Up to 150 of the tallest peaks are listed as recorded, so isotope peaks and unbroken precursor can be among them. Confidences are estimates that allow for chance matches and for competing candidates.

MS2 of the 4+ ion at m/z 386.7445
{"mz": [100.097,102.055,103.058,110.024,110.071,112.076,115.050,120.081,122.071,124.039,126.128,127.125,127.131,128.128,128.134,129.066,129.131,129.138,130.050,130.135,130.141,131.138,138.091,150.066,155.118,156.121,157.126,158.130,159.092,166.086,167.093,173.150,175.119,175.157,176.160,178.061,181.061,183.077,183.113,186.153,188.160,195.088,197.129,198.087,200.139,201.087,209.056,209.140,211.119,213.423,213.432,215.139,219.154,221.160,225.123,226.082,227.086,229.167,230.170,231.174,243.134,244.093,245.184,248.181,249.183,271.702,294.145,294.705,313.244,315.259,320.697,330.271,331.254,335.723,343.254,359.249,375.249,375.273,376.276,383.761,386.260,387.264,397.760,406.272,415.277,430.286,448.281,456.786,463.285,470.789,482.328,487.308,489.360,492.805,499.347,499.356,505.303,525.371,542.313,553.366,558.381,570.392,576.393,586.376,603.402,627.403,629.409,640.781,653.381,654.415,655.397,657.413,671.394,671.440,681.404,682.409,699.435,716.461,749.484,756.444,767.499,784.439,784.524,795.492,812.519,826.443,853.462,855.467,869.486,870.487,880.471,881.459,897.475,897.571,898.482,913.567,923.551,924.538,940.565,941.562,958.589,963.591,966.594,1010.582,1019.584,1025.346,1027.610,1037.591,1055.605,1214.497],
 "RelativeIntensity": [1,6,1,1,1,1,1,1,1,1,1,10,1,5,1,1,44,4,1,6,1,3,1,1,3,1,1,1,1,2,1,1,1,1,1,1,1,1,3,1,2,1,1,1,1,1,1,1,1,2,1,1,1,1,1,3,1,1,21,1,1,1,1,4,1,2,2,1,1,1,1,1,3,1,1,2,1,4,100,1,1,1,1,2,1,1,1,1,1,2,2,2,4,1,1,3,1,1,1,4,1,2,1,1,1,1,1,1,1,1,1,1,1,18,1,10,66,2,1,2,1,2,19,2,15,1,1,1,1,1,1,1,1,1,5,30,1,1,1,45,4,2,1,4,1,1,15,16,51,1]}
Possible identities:
- [+229.1629]-LRAEIENIK[+229.1629]	confident
Modified residues: a TMT 6/10/11-plex tag on the N-terminus and a TMT 6/10/11-plex tag on K9; Molecular formula: C63[13C]8H124N16[15N]2O19; Mass error: -0.7 ppm; Intensity explained: 85%; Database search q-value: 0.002; Source protein: Keratin, type II cytoskeletal 4 (KRT4, P19013); Residues: 365-373; Taxon: Homo sapiens; Residues the ladder does not order: none
Interpreted peaks:
102.055  E immonium
103.058  E immonium isotope
126.128  reporter ion
127.125  reporter ion
127.131  reporter ion
128.128  reporter ion
128.134  reporter ion
129.131  reporter ion
129.138  reporter ion
130.135  reporter ion
130.141  reporter ion
131.138  reporter ion
183.077  AE-H2O internal
201.087  AE internal
215.139  EI-CO internal
225.123  EI-H2O internal
226.082  EN-H2O internal
227.086  EN-H2O internal isotope
230.170  whole tag
231.174  whole tag isotope
243.134  EI internal
244.093  EN internal
245.184  y2++
315.259  a1+
343.254  b1+
359.249  y1-NH3+
376.276  y1+
397.760  b5-H2O++
482.328  b2-NH3+
489.360  y2+
499.356  b2+
553.366  b3-NH3+
570.392  b3+
586.376  y3-NH3+
603.402  y3+
671.440  a4+
682.409  b4-NH3+
699.435  b4+
784.524  a5+
795.492  b5-NH3+
812.519  b5+
913.567  a6+
923.551  b6-H2O+
924.538  b6-NH3+
941.562  b6+
1027.610  a7+
1037.591  b7-H2O+
1055.605  b7+

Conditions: organism=Homo sapiens. Sample conditions: material: esophageal biopsy; multiplexed: Barrett's esophagus, paired adjacent normal and non-Barrett's control biopsies. Peptides were produced with trypsin as the protease. The mass spectrometer used for acquisition was Q Exactive HF-X. Fragment m/z values are singly charged equivalents where a charge could be assigned, and as recorded otherwise.